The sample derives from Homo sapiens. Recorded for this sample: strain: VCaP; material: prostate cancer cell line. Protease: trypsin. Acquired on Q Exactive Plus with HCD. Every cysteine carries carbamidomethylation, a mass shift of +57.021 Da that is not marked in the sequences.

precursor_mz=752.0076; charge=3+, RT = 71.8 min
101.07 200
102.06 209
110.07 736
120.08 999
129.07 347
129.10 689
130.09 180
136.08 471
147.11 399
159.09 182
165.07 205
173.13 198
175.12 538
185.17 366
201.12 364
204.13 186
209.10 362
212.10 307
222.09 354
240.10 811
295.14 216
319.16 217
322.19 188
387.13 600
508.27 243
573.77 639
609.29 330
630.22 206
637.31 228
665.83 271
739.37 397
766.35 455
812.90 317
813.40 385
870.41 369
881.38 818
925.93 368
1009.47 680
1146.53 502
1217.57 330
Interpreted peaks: 175.12 (y1) | 322.19 (y2) | 508.27 (y3) | 637.31 (y4) | 319.16 (y4^2) | 766.35 (y5) | 881.38 (y6) | 1009.47 (y7) | 1146.53 (y8) | 573.77 (y8^2) | 1217.57 (y9) | 609.29 (y9^2) | 665.83 (y10^2) | 739.37 (y11^2) | 812.90 (y12^2) | 870.41 (y13^2) | 240.10 (b2) | 387.13 (b3) | 630.22 (b5) | 925.93 (y14-17^2) | 222.09 (b2-18) | 212.10 (a2) | 209.10 (int. AH) | 295.14 (int. FF) | 101.07 (Q immonium) | 102.06 (E immonium) | 110.07 (H immonium) | 120.08 (F immonium) | 159.09 (W immonium) | 813.40 (y12^2+i)
Proposed peptide: [-17.0265]-QQM[+15.9949]QDFFLAHKDEEWFR
Posterior probability: 0.99
Chemical formula: C103H140N26O30S
Theoretical neutral mass: 2252.9949 Da
Precursor mass error: +2.7 ppm
Matched intensity: 79%
Bonds covered: 15 of 16
Species: Homo sapiens
Order not shown by the fragments: Q1-Q2